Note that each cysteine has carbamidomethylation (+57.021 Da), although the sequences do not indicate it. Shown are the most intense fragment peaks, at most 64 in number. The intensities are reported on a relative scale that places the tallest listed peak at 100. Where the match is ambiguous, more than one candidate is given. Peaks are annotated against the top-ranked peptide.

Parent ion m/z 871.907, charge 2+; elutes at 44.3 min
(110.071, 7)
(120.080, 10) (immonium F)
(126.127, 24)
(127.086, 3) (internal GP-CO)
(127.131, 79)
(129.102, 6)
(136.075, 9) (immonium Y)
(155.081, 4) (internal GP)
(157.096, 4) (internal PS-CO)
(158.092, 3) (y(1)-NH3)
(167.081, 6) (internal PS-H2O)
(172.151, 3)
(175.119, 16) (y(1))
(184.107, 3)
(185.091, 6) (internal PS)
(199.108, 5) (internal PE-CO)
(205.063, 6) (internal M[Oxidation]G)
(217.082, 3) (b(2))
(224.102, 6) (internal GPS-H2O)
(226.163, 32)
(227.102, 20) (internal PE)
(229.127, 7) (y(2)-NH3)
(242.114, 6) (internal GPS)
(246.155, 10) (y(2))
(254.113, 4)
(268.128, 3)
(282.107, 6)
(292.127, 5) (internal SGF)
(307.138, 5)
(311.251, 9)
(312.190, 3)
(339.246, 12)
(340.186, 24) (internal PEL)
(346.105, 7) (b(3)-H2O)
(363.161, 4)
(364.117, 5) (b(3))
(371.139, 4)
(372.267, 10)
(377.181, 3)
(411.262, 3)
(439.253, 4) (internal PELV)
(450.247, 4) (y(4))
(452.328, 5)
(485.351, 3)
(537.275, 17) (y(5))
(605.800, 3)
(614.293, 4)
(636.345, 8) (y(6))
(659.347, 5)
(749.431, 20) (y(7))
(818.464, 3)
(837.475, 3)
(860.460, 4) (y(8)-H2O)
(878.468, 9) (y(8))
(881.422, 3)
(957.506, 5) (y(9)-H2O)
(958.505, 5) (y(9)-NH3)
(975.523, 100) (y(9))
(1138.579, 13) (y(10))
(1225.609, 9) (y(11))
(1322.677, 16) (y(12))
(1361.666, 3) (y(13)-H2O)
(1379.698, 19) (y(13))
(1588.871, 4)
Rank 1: DTM[Oxidation]GPSYPELVSGFAR (prob. 99%)
Mods: oxidation on M3; Molecular formula: C76H115N19O26S; Calculated monoisotopic mass: 1741.7981 Da; Matched intensity: 61%; Bond coverage: 13 of 15; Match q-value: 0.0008; Source protein: Alanine--tRNA ligase (alaS, A0AA45L517); Position in protein: 337-352; Taxon: Actinosynnema pretiosum; Order not fixed by the main ion series: D1-T2, G13-F14

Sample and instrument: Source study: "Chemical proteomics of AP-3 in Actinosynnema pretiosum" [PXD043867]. The biological material was derived from Actinosynnema pretiosum. The study asks which proteins of the ansamitocin P-3 (AP-3) producer Actinosynnema pretiosum bind its own product. Cell lysates were photo-crosslinked with an AP-3-derived diazirine-alkyne probe (QG-YNE) or a control probe lacking AP-3 (dead-YNE), enriched on streptavidin, and compared by TMT 2-plex in three assays with different UV exposure times. The digesting enzyme was trypsin. Setup: Orbitrap Fusion Lumos, HCD.